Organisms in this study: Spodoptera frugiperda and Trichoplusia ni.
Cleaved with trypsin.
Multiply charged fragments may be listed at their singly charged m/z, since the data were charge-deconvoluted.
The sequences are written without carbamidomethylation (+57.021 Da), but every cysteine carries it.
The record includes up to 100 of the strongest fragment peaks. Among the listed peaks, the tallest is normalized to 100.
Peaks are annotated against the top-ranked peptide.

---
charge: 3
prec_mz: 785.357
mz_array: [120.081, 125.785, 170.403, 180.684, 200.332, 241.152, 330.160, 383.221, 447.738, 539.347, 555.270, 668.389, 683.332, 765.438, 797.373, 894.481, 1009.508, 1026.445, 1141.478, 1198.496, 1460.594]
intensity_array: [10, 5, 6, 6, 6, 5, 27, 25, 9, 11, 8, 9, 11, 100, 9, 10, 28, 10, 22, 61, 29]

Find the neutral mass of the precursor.
2353.049 Da = 3 × (m/z − 1.00728).

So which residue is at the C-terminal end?
Lysine [K].

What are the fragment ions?
539.347 y4+, 668.389 y5+, 765.438 y6+, 383.221 y6++, 894.481 y7+, 447.738 y7++, 1009.508 y8+, 330.160 b2+, 555.270 b4+, 683.332 b5+, 797.373 b6+, 1026.445 b9+, 1141.478 b10+, 1198.496 b11+, 1460.594 b13+, 120.081 immonium F

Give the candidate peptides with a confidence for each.
[Acetyl]-MRPQQNGGDDGFDEPEVHRK [0.99]

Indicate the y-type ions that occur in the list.
y4, y5, y6, y7 and y8.

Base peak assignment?
The signal at m/z 765.438 is annotated y6+: the last 6 residues (PEVHRK), charge 1+.